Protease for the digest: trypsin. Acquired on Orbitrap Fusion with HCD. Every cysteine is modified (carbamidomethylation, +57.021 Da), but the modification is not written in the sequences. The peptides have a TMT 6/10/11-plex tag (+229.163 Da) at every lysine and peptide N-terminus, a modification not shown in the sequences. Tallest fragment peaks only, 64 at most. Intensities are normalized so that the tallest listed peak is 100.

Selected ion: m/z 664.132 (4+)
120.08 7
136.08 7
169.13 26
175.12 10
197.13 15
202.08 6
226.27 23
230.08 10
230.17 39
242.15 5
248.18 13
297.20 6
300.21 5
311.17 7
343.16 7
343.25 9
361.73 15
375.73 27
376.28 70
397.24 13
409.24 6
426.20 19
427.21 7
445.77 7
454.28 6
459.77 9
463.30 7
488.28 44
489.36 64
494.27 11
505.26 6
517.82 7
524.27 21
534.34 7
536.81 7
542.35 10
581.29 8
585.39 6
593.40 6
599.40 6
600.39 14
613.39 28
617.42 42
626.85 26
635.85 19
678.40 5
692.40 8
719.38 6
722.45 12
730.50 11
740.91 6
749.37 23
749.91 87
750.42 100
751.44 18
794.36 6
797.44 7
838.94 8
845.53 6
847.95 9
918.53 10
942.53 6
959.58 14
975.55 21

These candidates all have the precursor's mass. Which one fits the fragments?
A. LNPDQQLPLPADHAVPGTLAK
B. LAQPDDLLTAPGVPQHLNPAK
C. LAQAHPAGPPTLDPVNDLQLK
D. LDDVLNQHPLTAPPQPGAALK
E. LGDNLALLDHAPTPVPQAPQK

The answer is LAQAHPAGPPTLDPVNDLQLK, option C. Matches among the b and y ions: 3 for A, 3 for B, 18 for C, 3 for D and 3 for E.

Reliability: 0.99
Interpreted peaks: 749.91: b13²⁺ | 376.28: y1 | 489.36: y2 | 488.28: b8²⁺ | 617.42: y3 | 230.17: intact tag | 613.39: b4 | 375.73: b5²⁺ | 169.13: int(PV-CO) | 626.85: b11-H2O²⁺ | 975.55: b8 | 524.27: int(PPTLD) | 426.20: int(DPVN) | 635.85: b11²⁺ | 197.13: int(PV) | 600.39: y3-NH3 | 959.58: y6 | 730.50: y4 | 542.35: b3 | 230.08: int(ND) | 918.53: b7 | 343.25: b1 | 459.77: b7²⁺ | 692.40: b12²⁺ | 311.17: int(PVN) | 536.81: b9²⁺ | 343.16: int(NDL) | 202.08: int(ND-CO) | 585.39: a4 | 599.40: y3-H2O | 942.53: y6-NH3 | 740.91: b13-H2O²⁺ | 845.53: y5 | 409.24: int(PPTL) | 242.15: int(LQ)